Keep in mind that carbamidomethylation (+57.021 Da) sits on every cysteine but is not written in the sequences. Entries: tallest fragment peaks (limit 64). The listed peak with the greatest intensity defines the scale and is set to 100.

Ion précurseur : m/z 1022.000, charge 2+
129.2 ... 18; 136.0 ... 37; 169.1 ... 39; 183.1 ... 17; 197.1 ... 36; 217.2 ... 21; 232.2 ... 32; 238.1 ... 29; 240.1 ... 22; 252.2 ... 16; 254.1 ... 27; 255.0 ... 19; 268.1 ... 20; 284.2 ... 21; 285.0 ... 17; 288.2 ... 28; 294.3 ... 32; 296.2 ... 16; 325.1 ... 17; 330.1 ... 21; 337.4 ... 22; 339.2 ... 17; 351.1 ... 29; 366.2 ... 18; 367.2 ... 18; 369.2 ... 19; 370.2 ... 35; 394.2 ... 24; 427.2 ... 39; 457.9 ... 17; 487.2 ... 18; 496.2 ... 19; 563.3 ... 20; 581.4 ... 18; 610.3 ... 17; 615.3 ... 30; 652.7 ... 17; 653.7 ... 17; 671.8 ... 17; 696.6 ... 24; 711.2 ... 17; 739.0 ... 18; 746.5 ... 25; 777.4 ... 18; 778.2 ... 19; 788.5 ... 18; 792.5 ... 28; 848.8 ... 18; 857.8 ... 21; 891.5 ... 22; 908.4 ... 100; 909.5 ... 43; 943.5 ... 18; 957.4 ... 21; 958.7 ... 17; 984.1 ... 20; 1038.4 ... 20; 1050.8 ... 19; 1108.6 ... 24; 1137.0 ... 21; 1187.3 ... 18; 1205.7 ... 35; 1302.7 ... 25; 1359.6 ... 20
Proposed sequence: TDLPVGTGPPTVPDAESDFK
Est. probability: 99%
Could also be: none
Elemental formula: C90H139N21O33
Bond coverage: 11 of 19
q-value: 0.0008
Source protein: Uncharacterized protein RGD1310509_predicted (Ccp110, A6I8I5)
Position in protein: 324-343
Taxon: Rattus norvegicus
Order not shown by the fragments: T1-D2, V5-T7, T11-V12, P13-D14, A15-E16, S17-D18, F19-K20
Assigned peaks:
129.2: y1-H2O
217.2: b2
294.3: y2
330.1: b3
427.2: b4
496.2: y4
696.6: y6
857.8: y17++
891.5: y8-NH3
908.4: y8
909.5: y8 M+1
1108.6: y10
1205.7: y11
1302.7: y12
1359.6: y13

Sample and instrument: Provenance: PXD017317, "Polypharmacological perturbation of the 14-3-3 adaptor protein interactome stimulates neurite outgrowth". Organism(s): Rattus norvegicus. Peptides were produced with trypsin as the protease. The peptides were measured on Orbitrap Fusion. Low-resolution MS/MS; allow 0.5 m/z on fragment masses.